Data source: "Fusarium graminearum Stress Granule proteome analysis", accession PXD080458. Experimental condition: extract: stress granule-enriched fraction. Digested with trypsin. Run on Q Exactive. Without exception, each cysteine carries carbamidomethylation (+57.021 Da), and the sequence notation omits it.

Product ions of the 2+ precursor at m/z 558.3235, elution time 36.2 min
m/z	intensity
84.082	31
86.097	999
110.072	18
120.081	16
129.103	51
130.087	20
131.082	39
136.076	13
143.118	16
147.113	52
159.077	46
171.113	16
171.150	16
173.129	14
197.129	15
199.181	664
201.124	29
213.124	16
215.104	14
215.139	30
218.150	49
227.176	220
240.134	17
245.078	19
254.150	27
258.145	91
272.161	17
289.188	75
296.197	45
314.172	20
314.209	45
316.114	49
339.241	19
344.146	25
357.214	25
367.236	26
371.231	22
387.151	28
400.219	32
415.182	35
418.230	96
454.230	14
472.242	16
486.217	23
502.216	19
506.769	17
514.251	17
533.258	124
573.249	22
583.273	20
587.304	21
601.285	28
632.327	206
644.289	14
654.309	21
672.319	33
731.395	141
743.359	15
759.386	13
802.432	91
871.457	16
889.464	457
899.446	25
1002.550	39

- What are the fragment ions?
  147.11 -> y1, 218.15 -> y2, 289.19 -> y3, 418.23 -> y4, 533.26 -> y5, 632.33 -> y6, 731.40 -> y7, 802.43 -> y8, 889.46 -> y9, 1002.55 -> y10, 227.18 -> b2, 314.21 -> b3, 129.10 -> y1-H2O, 130.09 -> y1-NH3, 201.12 -> y2-NH3, 272.16 -> y3-NH3, 400.22 -> y4-H2O, 871.46 -> y9-H2O, 296.20 -> b3-H2O, 367.24 -> b4-H2O, 199.18 -> a2, 131.08 -> internal SA-CO, 143.12 -> internal AV-CO, 159.08 -> internal SA, 171.11 -> internal AV, 215.10 -> internal VD, 240.13 -> internal SAV-H2O, 245.08 -> internal DE, 258.15 -> internal SAV, 314.17 -> internal VVD, 316.11 -> internal DEA, 344.15 -> internal VDE, 357.21 -> internal SAVV, 371.23 -> internal LSAV, 387.15 -> internal DEAA, 415.18 -> internal VDEA, 84.08 -> imm. K-NH3, 86.10 -> imm. L/I

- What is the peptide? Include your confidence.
  LLSAVVDEAAK
Confidence: good
Other candidates: none in contention

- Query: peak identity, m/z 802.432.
  m/z 802.432 = y8; the last 8 residues (AVVDEAAK), charge 1+.

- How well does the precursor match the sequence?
  We calculate m/z 558.3190, so the error is +8.1 ppm.

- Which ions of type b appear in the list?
  b2 and b3.

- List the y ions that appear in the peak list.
  y1, y2, y3, y4, y5, y6, y7, y8, y9 and y10.